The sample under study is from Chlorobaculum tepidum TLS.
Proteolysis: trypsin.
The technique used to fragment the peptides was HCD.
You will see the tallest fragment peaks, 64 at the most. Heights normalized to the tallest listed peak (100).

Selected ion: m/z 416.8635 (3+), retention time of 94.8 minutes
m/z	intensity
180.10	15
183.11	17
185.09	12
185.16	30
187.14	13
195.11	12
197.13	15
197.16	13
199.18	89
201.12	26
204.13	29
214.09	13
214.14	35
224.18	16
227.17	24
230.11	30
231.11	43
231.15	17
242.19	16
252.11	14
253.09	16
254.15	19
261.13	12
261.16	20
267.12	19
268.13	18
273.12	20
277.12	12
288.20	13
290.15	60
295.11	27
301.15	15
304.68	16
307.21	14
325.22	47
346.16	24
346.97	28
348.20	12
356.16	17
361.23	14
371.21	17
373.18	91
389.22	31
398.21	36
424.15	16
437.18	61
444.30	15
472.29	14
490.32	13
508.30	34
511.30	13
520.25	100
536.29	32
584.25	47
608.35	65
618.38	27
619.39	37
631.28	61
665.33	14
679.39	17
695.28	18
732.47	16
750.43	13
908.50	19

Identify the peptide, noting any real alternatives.
KIM(+15.99)FEFM(+15.99)DR, probability 99%

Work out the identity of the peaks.
ion	m/z
y2	290.15
y3	437.18
y4	584.25
b2	242.19
b3	389.22
b3²⁺	195.11
b4	536.29
b5	665.33
y2-NH3	273.12
y3-CH4SO	373.18
y4-CH4SO	520.25
y5-H2O	695.28
b2-H2O	224.18
b3-CH4SO	325.22
b3-H2O	371.21
b4-CH4SO	472.29
a3	361.23
a4	508.30
int M(+15.99)FE	424.15
Likely also present: LIISAAAPLHNK (3+, m/z 416.59): b2 227.17, y2 261.16, y3 398.21, y4 511.30, y5 608.35, y6 679.39, y7 750.43, y9 908.50